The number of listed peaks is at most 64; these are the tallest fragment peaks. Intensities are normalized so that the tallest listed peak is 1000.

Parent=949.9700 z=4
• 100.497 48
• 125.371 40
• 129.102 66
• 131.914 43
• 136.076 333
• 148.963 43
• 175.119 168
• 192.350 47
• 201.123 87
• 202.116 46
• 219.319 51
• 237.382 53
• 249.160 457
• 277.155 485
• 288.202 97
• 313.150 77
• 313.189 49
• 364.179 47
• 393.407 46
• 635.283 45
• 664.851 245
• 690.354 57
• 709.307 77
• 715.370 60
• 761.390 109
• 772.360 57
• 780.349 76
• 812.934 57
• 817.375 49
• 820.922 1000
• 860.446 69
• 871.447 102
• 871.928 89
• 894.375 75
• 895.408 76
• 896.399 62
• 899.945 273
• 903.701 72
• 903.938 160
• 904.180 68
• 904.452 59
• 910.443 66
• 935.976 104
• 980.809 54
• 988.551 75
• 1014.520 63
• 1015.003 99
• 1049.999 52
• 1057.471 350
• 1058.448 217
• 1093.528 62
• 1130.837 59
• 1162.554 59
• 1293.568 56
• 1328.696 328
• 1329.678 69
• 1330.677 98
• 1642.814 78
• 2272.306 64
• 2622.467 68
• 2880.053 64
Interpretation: IYISNTFSPSKAEGDSAGTAGTPGGTPAGDKVASWELR as its M+1 isotope (85%)
Chemical formula: C165H255N45O58
Protein's organism: Homo sapiens
Neutral mass: 3795.851 Da (M+1 peak)
Peak labels:
• 100.497 48 "unknown"
• 125.371 40 "unknown"
• 129.102 66 "unknown"
• 131.914 43 "unknown"
• 136.076 333 "Y immonium"
• 148.963 43 "unknown"
• 175.119 168 "y1"
• 192.350 47 "unknown"
• 201.123 87 "int(IS)"
• 202.116 46 "unknown"
• 219.319 51 "unknown"
• 237.382 53 "unknown"
• 249.160 457 "a2"
• 277.155 485 "b2"
• 288.202 97 "y2"
• 313.150 77 "int(GTPG)"
• 313.189 49 "int(PSK)"
• 364.179 47 "unknown"
• 393.407 46 "unknown"
• 635.283 45 "unknown"
• 664.851 245 "y12++"
• 690.354 57 "y5"
• 709.307 77 "unknown"
• 715.370 60 "y13++"
• 761.390 109 "y6"
• 772.360 57 "unknown"
• 780.349 76 "unknown"
• 812.934 57 "unknown"
• 817.375 49 "unknown"
• 820.922 1000 "y16++"
• 860.446 69 "y7"
• 871.447 102 "y17++"
• 871.928 89 "unknown"
• 894.375 75 "unknown"
• 895.408 76 "unknown"
• 896.399 62 "unknown"
• 899.945 273 "y18++"
• 903.701 72 "unknown"
• 903.938 160 "unknown"
• 904.180 68 "unknown"
• 904.452 59 "unknown"
• 910.443 66 "unknown"
• 935.976 104 "unknown"
• 980.809 54 "unknown"
• 988.551 75 "y8"
• 1014.520 63 "y21++"
• 1015.003 99 "unknown"
• 1049.999 52 "unknown"
• 1057.471 350 "unknown"
• 1058.448 217 "unknown"
• 1093.528 62 "y23++"
• 1130.837 59 "unknown"
• 1162.554 59 "unknown"
• 1293.568 56 "unknown"
• 1328.696 328 "y12"
• 1329.678 69 "unknown"
• 1330.677 98 "unknown"
• 1642.814 78 "unknown"
• 2272.306 64 "unknown"
• 2622.467 68 "unknown"
• 2880.053 64 "unknown"

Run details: The analysed material came from Homo sapiens. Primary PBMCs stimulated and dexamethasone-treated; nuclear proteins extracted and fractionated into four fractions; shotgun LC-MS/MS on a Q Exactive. Sample conditions: material: peripheral blood mononuclear cells; treatment: inflammatory stimulation plus dexamethasone; extract: nuclear proteins; method: Q Exactive LC-MS/MS. Cleavage enzyme: trypsin. Peptide fragmentation: HCD.